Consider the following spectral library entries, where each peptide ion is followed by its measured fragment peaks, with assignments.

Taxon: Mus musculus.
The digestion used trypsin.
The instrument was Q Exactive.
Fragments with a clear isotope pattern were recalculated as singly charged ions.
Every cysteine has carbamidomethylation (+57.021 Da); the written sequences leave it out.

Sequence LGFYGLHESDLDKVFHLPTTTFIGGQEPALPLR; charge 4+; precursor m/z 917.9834
258.1093	3	internal-QE
264.1341	1	?
267.1096	1	internal-HE
273.1585	1	?
282.1439	3	?
282.1812	2	internal-PAL
285.1351	3	internal-FH
318.1813	3	b3
328.1871	1	?
356.1920	1	internal-IGGQ
365.1821	3	?
368.1616	1	internal-GFY
368.2303	9	y3-17
372.1515	2	internal-GGQE
383.1961	4	?
385.2565	29	y3
398.2186	3	internal-FHL
425.1833	1	internal-GFYG
436.2223	1	?
453.2538	2	?
498.3423	7	y4
510.2737	3	a5
515.3191	2	?
520.2792	1	?
530.2602	2	?
538.2650	3	b5
569.3794	7	y5
623.3589	2	?
649.4073	2	y6-17
653.3226	2	?
661.3527	1	internal-PTTTFI
666.4311	100	y6
760.4138	3	a7
777.4655	3	y7-18
784.4719	3	?
788.4121	7	b7
795.4736	16	y7
906.5131	2	y8-17
923.5299	5	y8
980.5524	13	y9
988.0164	1	?
1019.5559	3	y10-18
1021.5353	2	?
1037.5753	51	y10
1040.5680	1	?
1055.5408	1	?
1119.5125	7	b10
1150.6573	9	y11
1232.5995	2	b11
1251.6401	1	?
1321.6626	2	?
1347.6263	8	b12
1491.7561	1	?
1557.7538	1	b14-17
1721.8361	1	b15
1858.9130	3	b16
1859.8817	1	?
1945.0139	2	?
1971.9746	7	?
1971.9976	10	b17
2336.1553	3	?
2354.1926	2	b21-18
2372.2058	1	b21
2519.2700	4	b22
Confidence: 0.99